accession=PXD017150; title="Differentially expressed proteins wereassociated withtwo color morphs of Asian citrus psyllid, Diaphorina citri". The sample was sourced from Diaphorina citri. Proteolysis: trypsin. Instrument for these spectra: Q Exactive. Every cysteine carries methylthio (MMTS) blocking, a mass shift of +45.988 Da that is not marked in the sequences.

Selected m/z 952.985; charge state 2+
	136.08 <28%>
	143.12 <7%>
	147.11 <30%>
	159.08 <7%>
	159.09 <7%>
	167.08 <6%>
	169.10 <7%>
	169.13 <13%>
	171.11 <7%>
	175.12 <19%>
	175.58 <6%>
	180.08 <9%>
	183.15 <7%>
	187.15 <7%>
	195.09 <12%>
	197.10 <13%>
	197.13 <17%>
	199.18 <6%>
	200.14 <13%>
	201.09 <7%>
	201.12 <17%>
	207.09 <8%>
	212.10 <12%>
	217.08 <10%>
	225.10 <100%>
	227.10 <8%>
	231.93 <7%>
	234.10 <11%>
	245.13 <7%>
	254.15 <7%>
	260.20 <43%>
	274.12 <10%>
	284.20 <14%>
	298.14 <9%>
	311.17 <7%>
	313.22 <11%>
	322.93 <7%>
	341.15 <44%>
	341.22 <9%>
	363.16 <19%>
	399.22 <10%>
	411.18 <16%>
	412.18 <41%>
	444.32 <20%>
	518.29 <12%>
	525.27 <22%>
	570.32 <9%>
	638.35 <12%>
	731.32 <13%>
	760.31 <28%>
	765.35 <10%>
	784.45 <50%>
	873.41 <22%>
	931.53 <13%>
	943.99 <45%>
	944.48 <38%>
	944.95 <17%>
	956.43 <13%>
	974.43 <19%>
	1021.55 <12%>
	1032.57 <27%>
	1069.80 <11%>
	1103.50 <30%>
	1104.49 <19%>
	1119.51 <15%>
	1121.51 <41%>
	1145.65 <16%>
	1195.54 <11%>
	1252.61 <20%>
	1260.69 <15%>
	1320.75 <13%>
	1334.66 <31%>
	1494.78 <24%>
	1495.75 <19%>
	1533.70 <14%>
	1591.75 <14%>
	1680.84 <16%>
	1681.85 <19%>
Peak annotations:
147.11 y_1 +K
260.20 y_2 +L
444.32 y_4 +AI
784.45 y_7 +PNE
931.53 y_8 +F
1032.57 y_9 +T
1145.65 y_10 +L
1260.69 y_11 +D
1494.78 y_13 +SF
1680.84 y_14 +W
225.10 b_2 +HS
411.18 b_3 +W
760.31 b_6 +SFD
974.43 b_8 +LT
1121.51 b_9 +F
731.32 b_12^2+ +PNE
207.09 b_2-H2O
956.43 b_8-H2O
1103.50 b_9-H2O
197.10 a_2
943.99 prec-H2O^2+
944.48 prec-NH3^2+
201.09 internal EA
212.10 internal PN
245.13 internal FP
274.12 internal SW
341.15 internal PNE
412.18 internal PNEA
525.27 internal PNEAI
638.35 internal PNEAIL
159.09 imm(W)
1681.85 y_14 isotope
Proposed peptide: HSWSFDLTFPNEAILK
Est. probability: 0.99
Other candidates: none found
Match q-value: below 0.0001 | Precursor neutral mass: 1903.955 Da